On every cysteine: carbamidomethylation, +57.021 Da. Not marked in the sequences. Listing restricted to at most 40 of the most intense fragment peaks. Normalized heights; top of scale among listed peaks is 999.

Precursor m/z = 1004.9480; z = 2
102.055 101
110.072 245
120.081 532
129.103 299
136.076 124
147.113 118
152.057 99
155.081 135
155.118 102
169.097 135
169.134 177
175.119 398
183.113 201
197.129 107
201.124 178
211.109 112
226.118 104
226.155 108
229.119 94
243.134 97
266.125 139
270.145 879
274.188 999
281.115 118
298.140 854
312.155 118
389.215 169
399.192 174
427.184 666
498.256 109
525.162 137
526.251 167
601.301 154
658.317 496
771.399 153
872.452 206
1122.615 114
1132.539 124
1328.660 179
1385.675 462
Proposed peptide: DS(ph)IEVGPVEMTLGPDDVR
Estimated probability: 0.98
Error: -2.3 ppm
Matched intensity: 62%
Cleavages seen: 11 of 17
From protein: BZIP transcription factor (NCU00805, Q7SCT7)
Residues: 60-77
Taxon: Neurospora crassa
Precursor neutral mass: 2007.881 Da
Residues whose order the peaks leave open: D1-E4, P7-V8, E9-M10, P14-D15
Assignments:
102.055 101 E immonium
110.072 245 ?
120.081 532 ?
129.103 299 ?
136.076 124 ?
147.113 118 ?
152.057 99 ?
155.081 135 int(GP)
155.118 102 ?
169.097 135 ?
169.134 177 int(PV-CO)
175.119 398 y1
183.113 201 ?
197.129 107 int(PV)
201.124 178 int(EV-CO)
211.109 112 int(EV-H2O)
226.118 104 ?
226.155 108 ?
229.119 94 int(EV)
243.134 97 int(IE)
266.125 139 ?
270.145 879 ?
274.188 999 y2
281.115 118 ?
298.140 854 b3-H3PO4
312.155 118 ?
389.215 169 y3
399.192 174 ?
427.184 666 b4-H3PO4
498.256 109 ?
525.162 137 b4
526.251 167 b5-H3PO4
601.301 154 y5
658.317 496 y6
771.399 153 y7
872.452 206 y8
1122.615 114 ?
1132.539 124 y10
1328.660 179 y12
1385.675 462 y13

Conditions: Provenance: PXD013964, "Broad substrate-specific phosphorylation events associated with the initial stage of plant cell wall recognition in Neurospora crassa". Sample organism: Neurospora crassa. The sample: strain: FGSC 2489; genotype: wild type; medium: Vogel's salts, pre-grown on 2% sucrose; treatment: glucomannodextrins; dose: 2 mM; time: 2 minute; extract: IMAC phosphopeptide enrichment. The protease here was trypsin. The instrument used was Q Exactive.